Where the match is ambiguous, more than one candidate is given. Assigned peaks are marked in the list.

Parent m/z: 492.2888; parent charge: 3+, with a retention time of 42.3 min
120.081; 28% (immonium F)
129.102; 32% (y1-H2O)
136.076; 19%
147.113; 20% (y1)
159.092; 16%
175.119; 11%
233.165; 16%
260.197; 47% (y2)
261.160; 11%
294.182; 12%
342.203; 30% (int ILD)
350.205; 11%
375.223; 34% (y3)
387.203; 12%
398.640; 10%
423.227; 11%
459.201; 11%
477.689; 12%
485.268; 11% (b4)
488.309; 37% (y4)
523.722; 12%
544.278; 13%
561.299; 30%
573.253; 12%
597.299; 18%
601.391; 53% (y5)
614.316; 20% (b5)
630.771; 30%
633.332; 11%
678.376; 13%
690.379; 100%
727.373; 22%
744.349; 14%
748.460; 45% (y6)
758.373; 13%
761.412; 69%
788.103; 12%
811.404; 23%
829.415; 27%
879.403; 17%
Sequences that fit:
1. IQKDELFILDLK	99%
PTMs: none; Molecular formula: C69H115N15O20; Calculated monoisotopic mass: 1473.8443 Da; Error: +0.2 ppm; Protein: Probable methylthioribulose-1-phosphate dehydratase (PPAR00522_LOCUS7023, A0A7S0YHE9); Precursor neutral mass: 1473.845 Da

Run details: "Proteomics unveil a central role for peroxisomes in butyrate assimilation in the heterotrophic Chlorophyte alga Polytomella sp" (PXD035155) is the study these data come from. The specimen is from Polytomella sp. SAG 198.80. Sample details: strain: SAG 198.80; material: cells; medium: HBP medium with butyrate (1 gC/L); time: exponential growth phase. Protein cleavage by trypsin. What were the spectra measured on? Q Exactive HF.